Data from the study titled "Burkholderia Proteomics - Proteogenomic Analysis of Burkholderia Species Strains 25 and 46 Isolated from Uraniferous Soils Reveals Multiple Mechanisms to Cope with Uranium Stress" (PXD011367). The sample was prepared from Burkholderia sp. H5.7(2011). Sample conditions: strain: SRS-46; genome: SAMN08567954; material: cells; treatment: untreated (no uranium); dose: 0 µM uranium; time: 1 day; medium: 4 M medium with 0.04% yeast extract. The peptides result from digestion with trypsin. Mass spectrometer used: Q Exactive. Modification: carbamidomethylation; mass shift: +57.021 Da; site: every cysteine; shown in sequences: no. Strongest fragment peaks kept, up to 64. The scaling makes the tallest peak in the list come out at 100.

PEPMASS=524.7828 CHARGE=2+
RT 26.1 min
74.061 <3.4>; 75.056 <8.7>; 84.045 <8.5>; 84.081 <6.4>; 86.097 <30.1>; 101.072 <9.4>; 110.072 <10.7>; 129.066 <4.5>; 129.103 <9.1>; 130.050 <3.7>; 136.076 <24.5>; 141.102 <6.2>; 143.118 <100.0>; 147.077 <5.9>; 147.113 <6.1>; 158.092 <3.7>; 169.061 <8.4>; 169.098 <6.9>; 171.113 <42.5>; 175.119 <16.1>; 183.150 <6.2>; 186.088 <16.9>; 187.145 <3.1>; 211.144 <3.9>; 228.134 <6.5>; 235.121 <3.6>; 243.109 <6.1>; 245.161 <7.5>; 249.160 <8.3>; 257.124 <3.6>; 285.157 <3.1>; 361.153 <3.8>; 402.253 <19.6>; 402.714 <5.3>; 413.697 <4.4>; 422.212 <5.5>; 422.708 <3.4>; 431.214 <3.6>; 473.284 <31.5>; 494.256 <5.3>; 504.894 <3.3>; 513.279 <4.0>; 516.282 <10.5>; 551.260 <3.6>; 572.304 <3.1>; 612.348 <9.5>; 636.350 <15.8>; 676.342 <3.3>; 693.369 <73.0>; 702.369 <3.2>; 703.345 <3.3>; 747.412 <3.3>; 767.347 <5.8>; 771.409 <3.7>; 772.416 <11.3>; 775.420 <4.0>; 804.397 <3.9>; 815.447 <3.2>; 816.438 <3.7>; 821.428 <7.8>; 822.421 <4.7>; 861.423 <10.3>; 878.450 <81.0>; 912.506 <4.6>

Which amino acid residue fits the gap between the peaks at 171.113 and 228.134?
The match is glycine (G): gap 57.021, residue mass 57.021.

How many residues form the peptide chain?
Its length is 11 residues.

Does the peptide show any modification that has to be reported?
No, none to report.

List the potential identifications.
AVGQGYAGGLR
Posterior probability: 0.99
Alternative assignments: none close

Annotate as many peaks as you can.
84.045,imm. Q-NH3
86.097,imm. L/I
101.072,imm. Q
129.066,internal-AG
136.076,imm. Y
143.118,a2
158.092,y1-NH3
171.113,b2
175.119,y1
186.088,internal-GQ
228.134,b3
243.109,internal-GQG
285.157,internal-VGQ
431.214,y9-NH3++
473.284,y5
636.350,y6
676.342,y7-NH3
693.369,y7
804.397,y8-NH3
821.428,y8
861.423,y9-NH3
878.450,y9